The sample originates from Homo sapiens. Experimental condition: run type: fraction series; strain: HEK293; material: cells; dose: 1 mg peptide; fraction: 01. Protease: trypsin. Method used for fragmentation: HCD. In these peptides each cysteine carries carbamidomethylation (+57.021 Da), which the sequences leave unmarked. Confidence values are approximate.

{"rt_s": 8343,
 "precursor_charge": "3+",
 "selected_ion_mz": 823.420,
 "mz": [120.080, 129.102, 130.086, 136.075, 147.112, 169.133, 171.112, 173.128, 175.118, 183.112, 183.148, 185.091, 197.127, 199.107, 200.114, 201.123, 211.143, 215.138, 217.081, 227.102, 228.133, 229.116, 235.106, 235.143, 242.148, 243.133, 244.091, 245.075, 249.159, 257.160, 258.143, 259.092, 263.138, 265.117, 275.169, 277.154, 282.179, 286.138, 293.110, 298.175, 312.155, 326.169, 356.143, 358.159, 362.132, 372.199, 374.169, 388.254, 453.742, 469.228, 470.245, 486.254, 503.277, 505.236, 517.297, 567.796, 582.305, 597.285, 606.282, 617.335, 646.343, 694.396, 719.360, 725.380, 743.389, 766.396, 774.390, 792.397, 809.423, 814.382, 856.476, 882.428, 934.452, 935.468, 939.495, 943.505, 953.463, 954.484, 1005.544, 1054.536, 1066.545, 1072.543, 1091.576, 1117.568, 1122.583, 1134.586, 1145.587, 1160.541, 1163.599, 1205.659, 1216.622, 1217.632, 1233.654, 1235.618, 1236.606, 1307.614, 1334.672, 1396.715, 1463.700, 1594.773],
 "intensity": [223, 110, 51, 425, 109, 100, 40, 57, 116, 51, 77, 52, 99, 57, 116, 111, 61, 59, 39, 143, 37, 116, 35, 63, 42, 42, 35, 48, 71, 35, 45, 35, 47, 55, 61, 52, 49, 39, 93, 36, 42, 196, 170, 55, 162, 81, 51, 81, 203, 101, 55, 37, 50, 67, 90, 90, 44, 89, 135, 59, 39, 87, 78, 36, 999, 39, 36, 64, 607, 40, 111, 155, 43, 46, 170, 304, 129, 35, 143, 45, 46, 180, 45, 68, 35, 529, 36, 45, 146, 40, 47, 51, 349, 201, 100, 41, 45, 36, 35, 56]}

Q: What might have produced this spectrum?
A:
1) [Carbamyl]-RLGPGGLDPVEVYESLPEELQK (99%)

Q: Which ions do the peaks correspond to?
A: 129.102 y1-H2O; 130.086 y1-NH3; 136.075 imm(Y); 147.112 y1; 169.133 int(PV-CO); 171.112 int(LG); 173.128 int(SL-CO); 183.112 int(SL-H2O); 183.148 int(LP-CO); 197.127 int(PV); 199.107 int(PE-CO); 200.114 b1; 201.123 int(SL); 211.143 int(LP); 215.138 int(EL-CO); 217.081 int(ES); 227.102 int(PE); 228.133 int(GGL); 229.116 int(LD); 235.143 int(VY-CO); 242.148 int(LQ); 243.133 int(EL); 257.160 y2-H2O; 258.143 y2-NH3; 259.092 int(EE); 263.138 int(VY); 265.117 int(YE-CO); 275.169 y2; 286.138 int(GLD); 293.110 int(YE); 298.175 int(SLP); 312.155 int(DPV); 326.169 int(LDP); 356.143 int(PEE); 372.199 y6²⁺; 388.254 y3; 453.742 b9²⁺; 469.228 int(LPEE); 503.277 b10²⁺; 517.297 y4; 567.796 b11²⁺; 597.285 int(PEELQ); 617.335 b12²⁺; 646.343 y5; 694.396 b7; 719.360 y20³⁺; 725.380 y6-H2O; 743.389 y6; 792.397 b8-NH3; 809.423 b8; 856.476 y7; 935.468 y16-H2O²⁺; 943.505 y8; 1005.544 b10; 1054.536 y9-H2O; 1072.543 y9; 1117.568 b11-NH3; 1134.586 b11; 1205.659 a12; 1216.622 b12-NH3; 1217.632 b12-NH3+i; 1233.654 b12; 1235.618 y10; 1334.672 y11; 1396.715 b13; 1594.773 b15-H2O